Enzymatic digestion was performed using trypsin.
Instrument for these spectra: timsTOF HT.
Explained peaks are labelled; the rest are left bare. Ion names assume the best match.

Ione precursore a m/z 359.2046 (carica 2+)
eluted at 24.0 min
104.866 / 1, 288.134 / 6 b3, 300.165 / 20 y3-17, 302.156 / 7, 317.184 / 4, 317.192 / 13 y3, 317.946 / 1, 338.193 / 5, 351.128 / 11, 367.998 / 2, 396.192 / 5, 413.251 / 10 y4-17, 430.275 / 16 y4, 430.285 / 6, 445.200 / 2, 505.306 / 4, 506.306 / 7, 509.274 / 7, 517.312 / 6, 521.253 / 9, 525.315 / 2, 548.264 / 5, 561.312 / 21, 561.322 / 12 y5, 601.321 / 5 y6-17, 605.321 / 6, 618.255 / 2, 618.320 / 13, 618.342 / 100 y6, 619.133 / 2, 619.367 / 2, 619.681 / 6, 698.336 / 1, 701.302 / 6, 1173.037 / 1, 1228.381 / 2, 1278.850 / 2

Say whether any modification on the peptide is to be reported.
Negative.

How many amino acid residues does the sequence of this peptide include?
7 residues.

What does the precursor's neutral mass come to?
716.395 Da, i.e. (m/z − 1.00728) × 2.

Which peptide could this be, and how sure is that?
VGMIAAR
Est. probability: 98%

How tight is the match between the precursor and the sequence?
The computed m/z is 359.2074; the error is therefore -7.9 ppm.